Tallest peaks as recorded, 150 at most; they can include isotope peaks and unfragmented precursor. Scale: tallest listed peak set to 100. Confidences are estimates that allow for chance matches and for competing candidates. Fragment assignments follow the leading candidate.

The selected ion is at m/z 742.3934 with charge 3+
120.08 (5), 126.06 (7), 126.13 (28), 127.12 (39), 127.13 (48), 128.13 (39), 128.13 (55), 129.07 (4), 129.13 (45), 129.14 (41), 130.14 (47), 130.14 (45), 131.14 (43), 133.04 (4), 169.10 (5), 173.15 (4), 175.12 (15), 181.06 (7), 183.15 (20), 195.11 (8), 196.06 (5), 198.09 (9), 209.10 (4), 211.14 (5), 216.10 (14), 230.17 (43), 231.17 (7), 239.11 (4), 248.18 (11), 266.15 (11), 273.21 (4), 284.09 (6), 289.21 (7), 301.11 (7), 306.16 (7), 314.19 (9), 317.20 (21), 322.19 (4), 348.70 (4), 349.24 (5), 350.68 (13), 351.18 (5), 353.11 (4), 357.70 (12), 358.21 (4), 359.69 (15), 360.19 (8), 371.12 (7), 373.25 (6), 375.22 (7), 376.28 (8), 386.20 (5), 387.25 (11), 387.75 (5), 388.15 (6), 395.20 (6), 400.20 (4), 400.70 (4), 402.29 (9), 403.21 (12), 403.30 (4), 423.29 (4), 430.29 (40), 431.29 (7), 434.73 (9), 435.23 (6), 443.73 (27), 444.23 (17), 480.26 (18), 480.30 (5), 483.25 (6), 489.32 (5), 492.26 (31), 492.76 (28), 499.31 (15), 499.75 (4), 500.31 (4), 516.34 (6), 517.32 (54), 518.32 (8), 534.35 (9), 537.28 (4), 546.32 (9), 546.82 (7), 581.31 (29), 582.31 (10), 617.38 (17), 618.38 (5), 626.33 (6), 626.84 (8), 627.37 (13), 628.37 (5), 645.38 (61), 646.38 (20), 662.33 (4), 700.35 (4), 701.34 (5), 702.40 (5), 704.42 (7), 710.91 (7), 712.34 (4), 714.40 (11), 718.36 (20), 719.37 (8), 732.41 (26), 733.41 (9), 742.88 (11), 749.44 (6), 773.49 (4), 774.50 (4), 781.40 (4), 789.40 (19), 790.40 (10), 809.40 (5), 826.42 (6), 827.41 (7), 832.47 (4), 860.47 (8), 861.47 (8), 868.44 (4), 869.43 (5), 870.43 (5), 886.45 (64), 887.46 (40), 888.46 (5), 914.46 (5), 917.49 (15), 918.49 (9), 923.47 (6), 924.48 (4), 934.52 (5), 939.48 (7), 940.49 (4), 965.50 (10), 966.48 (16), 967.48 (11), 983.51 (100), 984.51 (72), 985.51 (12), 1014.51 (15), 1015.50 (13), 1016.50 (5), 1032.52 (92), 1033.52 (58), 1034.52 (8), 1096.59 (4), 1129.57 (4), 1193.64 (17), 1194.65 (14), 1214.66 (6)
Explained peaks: 175.12 -> y1 | 322.19 -> y2 | 480.26 -> y4 | 581.31 -> y5 | 718.36 -> y6 | 359.69 -> y6++ | 789.40 -> y7 | 395.20 -> y7++ | 886.45 -> y8 | 443.73 -> y8++ | 983.51 -> y9 | 492.26 -> y9++ | 1096.59 -> y10 | 1193.64 -> y11 | 317.20 -> b1 | 430.29 -> b2 | 517.32 -> b3 | 645.38 -> b4 | 732.41 -> b5 | 860.47 -> b6 | 917.49 -> b7 | 1032.52 -> b8 | 1129.57 -> b9 | 700.35 -> y6-H2O | 701.34 -> y6-NH3 | 350.68 -> y6-H2O++ | 386.20 -> y7-H2O++ | 868.44 -> y8-H2O | 869.43 -> y8-NH3 | 434.73 -> y8-H2O++ | 965.50 -> y9-H2O | 966.48 -> y9-NH3 | 483.25 -> y9-H2O++ | 499.31 -> b3-H2O | 627.37 -> b4-H2O | 714.40 -> b5-H2O | 1014.51 -> b8-H2O | 289.21 -> a1 | 402.29 -> a2 | 489.32 -> a3 | 617.38 -> a4 | 704.42 -> a5 | 832.47 -> a6 | 169.10 -> int. PA | 183.15 -> int. PL-CO | 195.11 -> int. PP | 198.09 -> int. SQ-H2O | 209.10 -> int. AH | 211.14 -> int. PL | 216.10 -> int. SQ | 239.11 -> int. HT | 266.15 -> int. PPA | 301.11 -> int. QGD | 306.16 -> int. PAH | 388.15 -> int. SQGD | 403.21 -> int. PPAH | 120.08 -> imm F | 230.17 -> whole tag | 126.13 -> reporter ion | 127.12 -> reporter ion | 127.13 -> reporter ion | 128.13 -> reporter ion | 128.13 -> reporter ion | 129.13 -> reporter ion | 129.14 -> reporter ion | 130.14 -> reporter ion | 130.14 -> reporter ion | 131.14 -> reporter ion | 231.17 -> whole tag 13C | 351.18 -> y6-H2O++ 13C | 360.19 -> y6++ 13C | 403.30 -> a2 13C | 431.29 -> b2 13C | 435.23 -> y8-H2O++ 13C | 444.23 -> y8++ 13C | 492.76 -> y9++ 13C | 500.31 -> b3-H2O 13C | 518.32 -> b3 13C | 582.31 -> y5 13C | 618.38 -> a4 13C | 628.37 -> b4-H2O 13C | 646.38 -> b4 13C | 719.37 -> y6 13C | 733.41 -> b5 13C | 790.40 -> y7 13C | 861.47 -> b6 13C | 870.43 -> y8-NH3 13C | 887.46 -> y8 13C | 888.46 -> y8 13C2 | 918.49 -> b7 13C | 967.48 -> y9-NH3 13C | 984.51 -> y9 13C | 985.51 -> y9 13C2 | 1033.52 -> b8 13C | 1034.52 -> b8 13C2 | 1194.65 -> y11 13C
Call: [TMT6plex]-SLSQSQGDPLPPAHTGTFR, probability 0.99
PTMs: a TMT 6/10/11-plex tag on the N-terminus
Error: +6.5 ppm
Bond coverage: 17 of 18
Protein match: Catenin delta-2 (Ctnnd2, O35927)
Position in protein: 433-451
Precursor neutral mass: 2224.158 Da

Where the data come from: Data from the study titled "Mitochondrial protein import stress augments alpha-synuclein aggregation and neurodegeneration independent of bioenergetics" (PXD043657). Taxonomy: Mus musculus. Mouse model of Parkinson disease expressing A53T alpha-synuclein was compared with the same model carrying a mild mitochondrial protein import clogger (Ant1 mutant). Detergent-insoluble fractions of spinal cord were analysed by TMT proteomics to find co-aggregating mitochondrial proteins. Sample conditions: material: spinal cord, Triton X-100 insoluble fraction; extract: 0.5% Triton X-100 insoluble fraction. Digest: trypsin. Spectra were acquired on Orbitrap Fusion Lumos.